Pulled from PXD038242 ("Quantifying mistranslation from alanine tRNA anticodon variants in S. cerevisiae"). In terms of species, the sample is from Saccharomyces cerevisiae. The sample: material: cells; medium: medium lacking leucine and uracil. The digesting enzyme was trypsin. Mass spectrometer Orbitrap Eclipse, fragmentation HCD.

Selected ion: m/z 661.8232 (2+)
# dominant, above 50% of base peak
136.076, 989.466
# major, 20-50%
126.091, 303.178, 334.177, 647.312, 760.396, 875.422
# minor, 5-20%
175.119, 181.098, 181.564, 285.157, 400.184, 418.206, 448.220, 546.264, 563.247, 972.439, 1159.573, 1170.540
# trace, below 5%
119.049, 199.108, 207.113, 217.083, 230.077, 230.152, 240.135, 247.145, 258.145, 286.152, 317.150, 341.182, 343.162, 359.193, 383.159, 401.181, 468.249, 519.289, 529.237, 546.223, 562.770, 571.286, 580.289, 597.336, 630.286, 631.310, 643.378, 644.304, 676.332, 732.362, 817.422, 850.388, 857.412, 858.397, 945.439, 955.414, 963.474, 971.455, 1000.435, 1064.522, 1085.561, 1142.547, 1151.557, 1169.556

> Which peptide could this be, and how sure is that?
  YK[+42.0106]NDITQDQR 0.99

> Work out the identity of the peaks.
immonium K(ac)-17	126.091
immonium Y	136.076
y1	175.119
internal-ND	230.077
internal-K[+42.0106]N	285.157
y2-17	286.152
y2	303.178
b2-17	317.150
b2	334.177
internal-NDI	343.162
internal-K[+42.0106]ND	400.184
y3-17	401.181
y3	418.206
b3	448.220
y4-17	529.237
b4-17	546.223
y4	546.264
b4	563.247
y9-18(2+)	571.286
y9(2+)	580.289
y5-17	630.286
y5	647.312
b5	676.332
y6	760.396
y7-18	857.412
y7-17	858.397
y7	875.422
y8-18	971.455
y8-17	972.439
y8	989.466
y9-17	1142.547
y9	1159.573